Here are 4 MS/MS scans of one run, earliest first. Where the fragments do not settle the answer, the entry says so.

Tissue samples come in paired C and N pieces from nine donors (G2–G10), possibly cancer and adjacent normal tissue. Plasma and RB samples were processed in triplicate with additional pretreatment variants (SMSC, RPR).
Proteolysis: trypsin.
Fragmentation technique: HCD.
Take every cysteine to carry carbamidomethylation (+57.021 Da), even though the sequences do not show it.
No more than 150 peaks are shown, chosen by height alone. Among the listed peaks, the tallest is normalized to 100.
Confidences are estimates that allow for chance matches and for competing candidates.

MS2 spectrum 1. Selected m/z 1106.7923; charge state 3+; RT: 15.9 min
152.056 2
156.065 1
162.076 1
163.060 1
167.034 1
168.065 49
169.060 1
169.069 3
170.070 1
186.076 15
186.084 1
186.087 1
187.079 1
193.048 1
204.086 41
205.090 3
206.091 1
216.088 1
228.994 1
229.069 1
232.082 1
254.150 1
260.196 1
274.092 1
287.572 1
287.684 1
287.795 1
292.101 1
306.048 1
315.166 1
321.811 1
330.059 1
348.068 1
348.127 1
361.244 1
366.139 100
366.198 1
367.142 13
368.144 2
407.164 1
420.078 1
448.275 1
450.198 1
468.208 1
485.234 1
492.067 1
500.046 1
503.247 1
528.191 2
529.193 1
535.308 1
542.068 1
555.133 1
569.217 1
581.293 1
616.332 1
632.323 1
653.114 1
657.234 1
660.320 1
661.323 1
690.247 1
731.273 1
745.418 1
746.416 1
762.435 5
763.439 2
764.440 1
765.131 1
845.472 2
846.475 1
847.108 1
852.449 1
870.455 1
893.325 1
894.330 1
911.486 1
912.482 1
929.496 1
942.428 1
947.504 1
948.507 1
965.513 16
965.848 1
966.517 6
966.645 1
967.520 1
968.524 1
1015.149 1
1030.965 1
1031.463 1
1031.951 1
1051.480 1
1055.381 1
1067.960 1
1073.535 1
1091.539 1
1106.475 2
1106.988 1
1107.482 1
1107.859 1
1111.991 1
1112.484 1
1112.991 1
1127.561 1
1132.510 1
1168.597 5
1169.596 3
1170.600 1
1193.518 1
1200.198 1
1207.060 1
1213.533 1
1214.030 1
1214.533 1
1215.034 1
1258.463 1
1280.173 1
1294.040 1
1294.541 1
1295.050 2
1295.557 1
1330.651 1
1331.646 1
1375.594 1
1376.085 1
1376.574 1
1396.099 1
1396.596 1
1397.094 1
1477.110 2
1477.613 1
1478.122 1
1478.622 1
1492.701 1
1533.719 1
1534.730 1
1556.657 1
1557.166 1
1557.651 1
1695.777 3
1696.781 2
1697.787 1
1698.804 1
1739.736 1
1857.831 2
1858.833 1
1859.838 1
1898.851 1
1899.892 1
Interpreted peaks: no ion series assigned
Interpretation: none found

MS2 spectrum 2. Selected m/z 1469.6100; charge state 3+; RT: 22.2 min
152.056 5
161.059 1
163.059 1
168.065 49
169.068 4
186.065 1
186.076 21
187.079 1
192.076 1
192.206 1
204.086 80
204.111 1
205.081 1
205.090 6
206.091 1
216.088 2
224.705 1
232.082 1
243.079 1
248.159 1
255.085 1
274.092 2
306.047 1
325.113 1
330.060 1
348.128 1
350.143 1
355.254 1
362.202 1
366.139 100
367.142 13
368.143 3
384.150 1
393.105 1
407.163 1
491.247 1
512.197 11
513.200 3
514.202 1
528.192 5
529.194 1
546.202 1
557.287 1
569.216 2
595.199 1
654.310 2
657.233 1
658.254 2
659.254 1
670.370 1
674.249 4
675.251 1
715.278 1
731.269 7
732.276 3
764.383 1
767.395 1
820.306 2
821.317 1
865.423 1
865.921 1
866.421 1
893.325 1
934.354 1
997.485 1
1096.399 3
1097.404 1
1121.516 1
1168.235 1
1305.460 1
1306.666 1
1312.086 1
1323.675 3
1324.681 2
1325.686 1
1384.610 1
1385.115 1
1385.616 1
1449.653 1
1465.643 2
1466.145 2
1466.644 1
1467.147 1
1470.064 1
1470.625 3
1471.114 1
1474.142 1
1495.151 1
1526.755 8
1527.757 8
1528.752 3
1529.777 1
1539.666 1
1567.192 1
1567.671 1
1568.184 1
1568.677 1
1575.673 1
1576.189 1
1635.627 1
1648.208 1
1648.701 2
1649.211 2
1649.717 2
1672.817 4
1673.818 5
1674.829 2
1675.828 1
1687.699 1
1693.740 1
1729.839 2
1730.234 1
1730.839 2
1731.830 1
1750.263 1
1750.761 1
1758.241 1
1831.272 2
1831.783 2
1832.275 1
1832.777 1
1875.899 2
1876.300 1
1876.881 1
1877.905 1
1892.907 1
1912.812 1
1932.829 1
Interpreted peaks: no ion series assigned
Interpretation: no confident match

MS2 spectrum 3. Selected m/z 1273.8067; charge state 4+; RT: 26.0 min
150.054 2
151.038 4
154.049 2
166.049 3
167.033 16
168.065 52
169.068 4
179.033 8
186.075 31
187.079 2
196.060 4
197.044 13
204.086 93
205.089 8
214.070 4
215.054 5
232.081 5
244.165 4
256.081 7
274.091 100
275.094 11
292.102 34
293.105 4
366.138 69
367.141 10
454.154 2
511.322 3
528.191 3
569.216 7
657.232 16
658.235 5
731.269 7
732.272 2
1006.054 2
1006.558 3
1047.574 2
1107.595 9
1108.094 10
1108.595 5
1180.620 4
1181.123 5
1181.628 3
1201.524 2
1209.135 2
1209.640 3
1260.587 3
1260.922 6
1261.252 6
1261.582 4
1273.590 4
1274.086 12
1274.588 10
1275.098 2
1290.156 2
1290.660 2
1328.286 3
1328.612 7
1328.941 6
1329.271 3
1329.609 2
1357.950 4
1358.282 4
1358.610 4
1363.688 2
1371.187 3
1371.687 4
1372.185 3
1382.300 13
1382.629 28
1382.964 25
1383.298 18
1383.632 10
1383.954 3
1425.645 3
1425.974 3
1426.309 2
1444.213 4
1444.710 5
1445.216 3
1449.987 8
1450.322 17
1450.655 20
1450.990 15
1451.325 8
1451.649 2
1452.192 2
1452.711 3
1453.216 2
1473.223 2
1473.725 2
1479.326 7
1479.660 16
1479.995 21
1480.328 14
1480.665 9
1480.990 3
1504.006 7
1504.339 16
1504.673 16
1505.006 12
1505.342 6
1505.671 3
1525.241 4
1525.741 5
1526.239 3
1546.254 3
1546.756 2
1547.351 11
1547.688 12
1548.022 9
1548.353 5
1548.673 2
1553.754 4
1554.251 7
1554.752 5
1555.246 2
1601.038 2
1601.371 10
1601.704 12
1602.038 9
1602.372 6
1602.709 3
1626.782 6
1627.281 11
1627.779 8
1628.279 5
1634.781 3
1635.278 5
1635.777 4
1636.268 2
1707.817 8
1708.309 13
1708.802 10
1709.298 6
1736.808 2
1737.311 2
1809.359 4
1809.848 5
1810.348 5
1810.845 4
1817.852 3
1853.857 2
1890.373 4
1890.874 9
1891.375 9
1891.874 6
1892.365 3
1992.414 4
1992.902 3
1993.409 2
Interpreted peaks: no ion series assigned
Interpretation: not identified

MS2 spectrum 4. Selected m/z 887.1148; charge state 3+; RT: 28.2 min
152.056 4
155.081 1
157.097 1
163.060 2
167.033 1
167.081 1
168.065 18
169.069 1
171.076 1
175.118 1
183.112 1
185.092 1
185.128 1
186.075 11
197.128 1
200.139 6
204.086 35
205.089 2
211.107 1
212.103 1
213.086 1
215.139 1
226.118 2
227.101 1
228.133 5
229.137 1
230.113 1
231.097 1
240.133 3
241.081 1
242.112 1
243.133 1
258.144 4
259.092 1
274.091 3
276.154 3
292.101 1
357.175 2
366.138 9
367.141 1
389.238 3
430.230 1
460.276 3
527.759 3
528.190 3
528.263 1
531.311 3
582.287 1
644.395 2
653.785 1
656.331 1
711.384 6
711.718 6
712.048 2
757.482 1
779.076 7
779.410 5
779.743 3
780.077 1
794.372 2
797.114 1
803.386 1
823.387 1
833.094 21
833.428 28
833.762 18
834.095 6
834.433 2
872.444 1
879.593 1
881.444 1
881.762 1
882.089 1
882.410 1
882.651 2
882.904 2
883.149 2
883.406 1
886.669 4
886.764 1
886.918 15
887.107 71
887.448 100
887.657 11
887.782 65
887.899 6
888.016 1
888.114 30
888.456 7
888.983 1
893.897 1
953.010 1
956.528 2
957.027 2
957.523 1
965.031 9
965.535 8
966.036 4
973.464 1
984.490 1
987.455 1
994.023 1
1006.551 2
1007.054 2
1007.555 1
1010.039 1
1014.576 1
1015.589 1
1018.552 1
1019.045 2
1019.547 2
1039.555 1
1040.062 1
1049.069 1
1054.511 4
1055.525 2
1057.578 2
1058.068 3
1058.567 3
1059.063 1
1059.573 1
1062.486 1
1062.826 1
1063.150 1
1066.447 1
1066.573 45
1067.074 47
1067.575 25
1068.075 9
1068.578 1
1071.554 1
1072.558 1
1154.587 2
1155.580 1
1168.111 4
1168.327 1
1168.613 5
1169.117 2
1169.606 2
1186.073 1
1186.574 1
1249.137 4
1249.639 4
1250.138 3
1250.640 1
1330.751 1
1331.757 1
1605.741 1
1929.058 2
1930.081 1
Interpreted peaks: 887.448 precursor+++ 13C; 887.107 precursor+++; 887.782 precursor+++ 13C2; 1067.074 Y1++ 13C; 1066.573 Y1++; 204.086 ox HexNAc; 888.114 precursor+++ 13C3; 833.428 Y3+++ 13C; 1067.575 Y1++ 13C2; 833.094 Y3+++; 833.762 Y3+++ 13C2; 168.065 ox HexNAc-2H2O; 186.075 ox HexNAc-H2O; 965.031 Y0++; 366.138 ox HexHexNAc; 1068.075 Y1++ 13C3; 965.535 Y0++ 13C; 779.076 Y2+++; 834.095 Y3+++ 13C3; 711.718 Y1+++ 13C; 711.384 Y1+++; 200.139 a2; 779.410 Y2+++ 13C; 228.133 b2; 1168.613 Y2++ 13C; 1168.111 Y2++; 1249.639 Y3++ 13C; 258.144 y2-H2O; 1249.137 Y3++; 966.036 Y0++ 13C2; 779.743 Y2+++ 13C2; 460.276 y4; 528.190 ox Hex2HexNAc; 1250.138 Y3++ 13C2; 276.154 y2; 531.311 y5; 389.238 y3; 712.048 Y1+++ 13C2; 205.089 ox HexNAc 13C; 644.395 y6; 357.175 b3; 1169.117 Y2++ 13C2; 1929.058 Y0; 367.141 ox HexHexNAc 13C; 1014.576 y9; 780.077 Y2+++ 13C3; 169.069 ox HexNAc-2H2O 13C; 1250.640 Y3++ 13C3; 185.128 int. LA; 582.287 b5-NH3; 1330.751 y12; 757.482 y7; 1331.757 y12 13C; 215.139 int. LE-CO; 211.107 b2-NH3; 229.137 b2 13C; 243.133 int. LE
Interpretation: NLEKN[Glycan:HexNAc2Hex2]STKQEILAALEK
ID confidence: fairly confident
Other possibilities: none in contention